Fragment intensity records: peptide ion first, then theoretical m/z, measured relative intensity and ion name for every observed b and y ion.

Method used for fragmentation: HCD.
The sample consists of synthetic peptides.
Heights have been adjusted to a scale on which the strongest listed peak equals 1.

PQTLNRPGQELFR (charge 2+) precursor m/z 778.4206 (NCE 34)
175.119 0.25 y1, 226.119 0.04 b2, 327.166 0.03 b3, 435.271 0.04 y3, 691.365 0.02 b12^2,
692.373 0.05 y5, 710.394 0.05 b6, 807.447 0.14 b7, 846.447 0.02 y7, 864.469 0.70 b8,
992.527 0.74 b9, 1121.570 1.00 b10

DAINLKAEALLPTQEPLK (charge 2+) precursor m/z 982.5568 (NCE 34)
147.113 1.00 y1, 300.155 0.15 b3, 357.250 0.21 y3, 527.282 0.21 b5, 625.361 0.83 b12^2,
655.372 0.31 y12^2, 655.377 0.31 b6, 726.414 0.52 b7, 832.983 0.22 y15^2, 855.457 0.41 b8,
926.494 0.19 b9, 1039.578 0.25 b10

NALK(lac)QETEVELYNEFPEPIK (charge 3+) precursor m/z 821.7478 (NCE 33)
147.113 0.27 y1, 186.087 0.16 b2, 260.197 0.05 y2, 299.171 0.20 b3, 357.250 1.00 y3,
486.292 0.07 y4, 493.743 0.07 b8^2, 499.287 0.24 b4, 543.277 0.07 b9^2, 583.345 0.90 y5,
627.346 0.10 b5, 730.413 0.50 y6, 756.389 0.21 b6, 857.436 0.09 b7, 859.456 0.17 y7,
973.499 0.56 y8, 986.479 0.31 b8, 1085.547 0.15 b9, 1136.562 0.49 y9, 1214.590 0.19 b10,
1249.646 0.15 y10, 1378.689 0.13 y11, 1477.757 0.05 y12

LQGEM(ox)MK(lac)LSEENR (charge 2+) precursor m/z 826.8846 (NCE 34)
175.119 1.00 y1, 242.150 0.30 b2, 289.162 0.15 y2, 618.286 0.14 b10^2, 634.279 0.26 y5,
747.363 0.22 y6, 770.343 0.12 y12^2, 947.479 0.20 y7, 1078.520 0.15 y8, 1225.555 0.12 y9,
1411.619 0.19 y11

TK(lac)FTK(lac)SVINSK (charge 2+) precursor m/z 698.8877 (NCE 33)
147.113 0.30 y1, 234.145 0.20 y2, 302.171 1.00 b2, 348.188 0.51 y3, 449.239 0.39 b3,
461.272 0.42 y4, 550.287 0.09 b4, 560.340 0.18 y5, 647.372 0.43 y6, 648.364 0.15 y10^2,
847.488 0.30 y7, 948.536 0.40 y8, 1095.604 0.98 y9

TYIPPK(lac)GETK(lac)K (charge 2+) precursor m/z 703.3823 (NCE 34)
147.113 0.07 y1, 265.118 0.54 b2, 347.229 0.04 y2, 378.202 0.03 b3, 417.732 0.01 y6^2,
448.277 0.02 y3, 466.258 0.16 y7^2, 475.255 0.01 b4, 514.785 0.98 y8^2, 571.327 0.01 y9^2,
577.319 0.01 y4, 634.341 0.06 y5, 834.457 0.05 y6, 931.509 0.23 y7, 1028.562 1.00 y8,
1141.646 0.05 y9

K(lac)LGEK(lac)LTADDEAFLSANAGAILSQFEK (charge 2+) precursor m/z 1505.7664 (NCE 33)
147.113 0.44 y1, 314.207 0.52 b2, 423.224 0.65 y3, 500.271 0.95 b4, 638.314 1.00 y5,
751.398 0.72 y6, 992.541 0.73 y9, 1432.714 0.72 b26^2

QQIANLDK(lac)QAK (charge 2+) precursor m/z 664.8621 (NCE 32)
147.113 1.00 y1, 218.150 0.35 y2, 257.124 0.44 b2, 346.208 0.17 y3, 370.208 0.15 b3,
441.246 0.03 b4, 444.743 0.02 y7^2, 480.261 0.02 y8^2, 536.803 0.04 y9^2, 546.325 0.34 y4,
556.291 0.08 b9^2, 661.352 0.22 y5, 668.373 0.08 b6, 774.436 0.36 y6, 783.400 0.09 b7,
888.479 0.57 y7, 959.516 0.90 y8, 1072.600 0.45 y9, 1200.658 0.04 y10